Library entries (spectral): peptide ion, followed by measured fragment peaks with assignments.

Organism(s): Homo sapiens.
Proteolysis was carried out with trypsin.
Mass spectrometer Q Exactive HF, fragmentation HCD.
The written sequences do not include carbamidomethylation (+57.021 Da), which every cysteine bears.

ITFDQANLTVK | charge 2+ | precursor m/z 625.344
101.072	10 [Imm-Q]
102.055	4
110.072	14
120.066	15
120.081	100 [Imm-F]
127.087	20
129.102	9 [y1-H2O]
130.050	4
130.087	9 [y1-NH3]
136.076	9
142.123	33
143.118	5
147.113	23 [y1]
152.107	4
155.082	9
157.133	5
159.076	42
169.097	5
169.134	9
171.077	14
173.129	16 [internal TV-CO]
175.119	12
177.087	8
186.124	11
187.144	67 [a2]
197.129	23 [b2-H2O]
201.123	11 [internal TV]
210.729	5
210.741	7
215.139	34 [b2]
217.137	10
221.129	49 [internal TF-CO]
230.113	29
235.108	12 [internal FD-CO]
244.093	13 [internal DQ]
245.114	12
245.132	10
246.181	5 [y2]
249.124	5 [internal TF]
263.104	10 [internal FD]
284.161	12
314.152	10
347.229	18 [y3]
355.198	9
391.161	5 [internal FDQ]
460.313	10 [y4]
531.276	18
550.263	10
566.295	5
569.283	4
574.356	11 [y5]
608.307	5
645.391	20 [y6]
664.372	4
702.357	8
720.372	5
756.425	10 [y7-NH3]
773.450	16 [y7]
888.480	34 [y8]
890.437	13
1003.518	5
1035.549	23 [y9]
1038.468	4
1136.594	5 [y10]
Estimated probability: 99%

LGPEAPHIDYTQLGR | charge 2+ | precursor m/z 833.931
104.053	7
110.072	14 [Imm-H]
120.081	11
129.103	7
136.076	29 [Imm-Y]
145.248	7
147.715	8
155.082	14 [internal GP]
163.053	7
171.077	10
175.120	26 [y1]
185.026	7
199.108	11 [internal PE-CO]
227.103	32 [internal PE]
230.078	10
233.129	7
235.119	41 [internal PH]
270.108	7
277.225	6
284.125	11 [internal GPE]
298.140	32 [internal PEA]
304.217	12
355.161	27 [internal GPEA]
359.120	25
440.250	10
551.786	13 [y9^2]
574.331	7 [y5]
600.312	44 [y10^2]
670.869	8
713.576	8
737.392	27 [y6]
748.879	11 [y13^2]
812.119	8
852.421	45 [y7]
965.502	40 [y8]
992.517	8
1199.617	100 [y10]
1270.651	15 [y11]
1658.953	8
Estimated probability: 99%